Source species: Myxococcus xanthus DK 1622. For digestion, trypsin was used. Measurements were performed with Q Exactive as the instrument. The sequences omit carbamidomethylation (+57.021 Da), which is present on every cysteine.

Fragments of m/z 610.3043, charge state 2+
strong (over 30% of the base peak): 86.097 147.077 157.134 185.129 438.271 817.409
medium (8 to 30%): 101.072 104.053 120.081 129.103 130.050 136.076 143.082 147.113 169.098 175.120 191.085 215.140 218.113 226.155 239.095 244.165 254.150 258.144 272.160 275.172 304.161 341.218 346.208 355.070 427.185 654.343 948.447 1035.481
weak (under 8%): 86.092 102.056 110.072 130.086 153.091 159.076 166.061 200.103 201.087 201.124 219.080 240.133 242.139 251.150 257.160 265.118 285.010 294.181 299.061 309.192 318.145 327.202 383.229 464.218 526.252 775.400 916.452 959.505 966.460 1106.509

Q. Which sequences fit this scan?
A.
  LASMYSEPPPK: 0.99

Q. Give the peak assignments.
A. 438.271 -> y4, 86.097 -> imm(L/I), 157.134 -> a2, 185.129 -> b2, 817.409 -> y7, 1035.481 -> y9, 341.218 -> y3, 272.160 -> b3, 136.076 -> imm(Y), 654.343 -> y6, 254.150 -> b3-H2O, 191.085 -> int. SM-CO, 129.103 -> y1-H2O, 147.113 -> y1, 226.155 -> y2-H2O, 244.165 -> y2, 104.053 -> imm(M), 948.447 -> y8, 219.080 -> int. SM, 1106.509 -> y10, 130.086 -> y1-NH3, 102.056 -> imm(E), 159.076 -> int. AS

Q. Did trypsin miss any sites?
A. None were missed.

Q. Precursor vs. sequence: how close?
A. The m/z should be 610.3050 in theory, so the error is -1.2 ppm.

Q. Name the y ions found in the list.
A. y1, y2, y3, y4, y6, y7, y8, y9 and y10.